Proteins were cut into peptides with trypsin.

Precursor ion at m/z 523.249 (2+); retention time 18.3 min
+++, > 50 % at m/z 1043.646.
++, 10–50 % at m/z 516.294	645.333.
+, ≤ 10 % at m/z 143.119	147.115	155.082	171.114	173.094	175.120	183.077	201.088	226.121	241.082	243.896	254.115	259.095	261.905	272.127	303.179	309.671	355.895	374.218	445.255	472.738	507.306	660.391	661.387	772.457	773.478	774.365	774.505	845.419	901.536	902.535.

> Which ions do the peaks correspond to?
| m/z | ion |
|---|---|
| 175.120 | y1 |
| 303.179 | y3 |
| 374.218 | y4 |
| 445.255 | y5 |
| 516.294 | y6 |
| 645.333 | y7 |
| 845.419 | y9 |
| 201.088 | b2 |
| 272.127 | b3 |
| 183.077 | b2-H2O |
| 254.115 | b3-H2O |
| 173.094 | a2 |

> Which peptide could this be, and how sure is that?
{"EAAEEAAAGAR": "99%"}

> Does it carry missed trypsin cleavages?
No, none.

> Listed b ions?
b2 and b3.

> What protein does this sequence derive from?
KN motif and ankyrin repeat domain-containing protein 3 (KANK3, Q6NY19), residues 384 to 394.

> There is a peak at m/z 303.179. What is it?
The peak at m/z 303.179 is assigned to y3, which represents the last 3 residues (GAR), charge 1+.